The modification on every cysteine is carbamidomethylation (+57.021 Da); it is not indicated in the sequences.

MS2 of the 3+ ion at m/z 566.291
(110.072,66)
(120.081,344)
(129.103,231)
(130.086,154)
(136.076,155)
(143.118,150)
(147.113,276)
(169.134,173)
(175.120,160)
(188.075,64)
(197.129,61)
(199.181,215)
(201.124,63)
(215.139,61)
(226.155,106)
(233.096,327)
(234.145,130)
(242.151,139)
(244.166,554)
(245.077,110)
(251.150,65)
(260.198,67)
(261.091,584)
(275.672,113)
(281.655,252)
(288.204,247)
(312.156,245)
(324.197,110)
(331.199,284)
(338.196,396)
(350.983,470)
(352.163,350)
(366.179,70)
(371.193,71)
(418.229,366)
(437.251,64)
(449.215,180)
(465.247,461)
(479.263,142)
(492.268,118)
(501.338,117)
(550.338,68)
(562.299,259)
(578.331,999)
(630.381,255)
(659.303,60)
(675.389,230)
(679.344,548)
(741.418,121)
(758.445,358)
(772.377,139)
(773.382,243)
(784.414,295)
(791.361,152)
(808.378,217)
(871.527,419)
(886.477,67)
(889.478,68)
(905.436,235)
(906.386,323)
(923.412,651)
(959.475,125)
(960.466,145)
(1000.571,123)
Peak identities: Imm-H (110.072), Imm-F (120.081), y(1)-H2O (129.103), y(1)-NH3 (130.086), y(1) (147.113), int(PV-CO) (169.134), int(PV) (197.129), y(2)-H2O (226.155), y(2) (244.166), int(DE) (245.077), int(HL) (251.150), int(PVD) (312.156), y(3) (331.199), b(6) 2+ (338.196), b(3) (352.163), int(DHL) (366.179), y(4) (418.229), a(4) (437.251), b(4) (465.247), int(DHLL) (479.263), a(5) (550.338), b(5) (578.331), b(6) (675.389), y(6) (679.344), y(7)-NH3 (791.361), y(7) (808.378), b(8) (889.478), y(8)-NH3 (906.386), y(8) (923.412)
Peptide matches: {"VDHLLPVDENFSSPK": "confident"}
Molecular formula: C76H117N19O25; Calculated mass: 1695.8468 Da; Share of listed intensity explained: 54%; Bonds covered: 11 of 14; Protein's organism: Homo sapiens

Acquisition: Organism(s): Homo sapiens. The sample was digested using trypsin. The data were collected using HCD fragmentation.